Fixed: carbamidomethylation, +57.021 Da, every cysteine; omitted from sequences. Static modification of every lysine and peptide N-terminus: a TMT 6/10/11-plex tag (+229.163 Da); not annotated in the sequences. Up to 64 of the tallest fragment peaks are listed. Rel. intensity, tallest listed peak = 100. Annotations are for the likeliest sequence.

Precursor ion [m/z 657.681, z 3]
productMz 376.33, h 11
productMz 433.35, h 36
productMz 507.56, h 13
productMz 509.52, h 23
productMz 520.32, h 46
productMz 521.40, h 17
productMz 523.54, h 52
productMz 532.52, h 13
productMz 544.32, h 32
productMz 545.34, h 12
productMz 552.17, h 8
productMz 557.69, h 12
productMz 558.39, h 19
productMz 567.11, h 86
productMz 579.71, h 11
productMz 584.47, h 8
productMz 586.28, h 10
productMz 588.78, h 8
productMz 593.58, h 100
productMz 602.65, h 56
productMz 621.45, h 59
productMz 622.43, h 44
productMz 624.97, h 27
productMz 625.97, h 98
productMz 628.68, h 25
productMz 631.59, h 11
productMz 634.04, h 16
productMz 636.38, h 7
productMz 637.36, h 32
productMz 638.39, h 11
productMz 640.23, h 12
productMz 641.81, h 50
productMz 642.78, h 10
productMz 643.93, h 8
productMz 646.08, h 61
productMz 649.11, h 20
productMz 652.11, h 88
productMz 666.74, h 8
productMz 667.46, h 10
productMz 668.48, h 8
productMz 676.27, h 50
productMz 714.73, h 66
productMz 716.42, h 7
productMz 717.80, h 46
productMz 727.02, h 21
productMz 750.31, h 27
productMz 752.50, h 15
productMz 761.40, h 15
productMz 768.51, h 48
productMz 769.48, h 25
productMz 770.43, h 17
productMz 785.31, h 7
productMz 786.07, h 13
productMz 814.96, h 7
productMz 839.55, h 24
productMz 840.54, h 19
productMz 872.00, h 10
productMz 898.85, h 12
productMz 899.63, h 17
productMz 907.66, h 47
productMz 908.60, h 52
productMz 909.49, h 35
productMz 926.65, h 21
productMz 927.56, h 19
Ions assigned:
mz,ion
376.33,y1+
433.35,y2+
520.32,y3+
621.45,y4+
768.51,y5+
839.55,y6+
926.65,y7+
532.52,y8++
637.36,b3+
908.60,b6+
523.54,b7++
567.11,b8++
602.65,b9++
676.27,b10++
716.42,y12-H2O++
652.11,precursor-H2O+++
521.40,y3+ isotope
638.39,b3+ isotope
769.48,y5+ isotope
909.49,b6+ isotope
Assignment: EYDTLGHSAFTSGK
Chance of being right: 99%
Not ruled out: none close
Modifications: only the fixed ones | Formula: C82[13C]8H137N19[15N]2O28 | Calculated mass: 1970.0151 Da | Share of listed intensity explained: 43% | Backbone bonds with an ion: 9 of 13 | From protein: DnaJ homolog subfamily B member 9 (DNAJB9, Q9UBS3) | Precursor neutral mass: 1970.021 Da | Residues the ladder does not order: E1-D3, T4-G6

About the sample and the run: Species: Homo sapiens. Sample conditions: run type: fraction series; strain: Jurkat; material: cells; health: T-cell acute lymphoblastic leukemia cell line; time: 4 hours; tmt channels: vehicle (DMSO) x3, ALV1 1 µM, ALV2 1 µM; fraction: 16. Cleaved with trypsin. Peptides were fragmented with CID and the spectra were recorded on Orbitrap Fusion Lumos. Fragment tolerance: 0.5 m/z.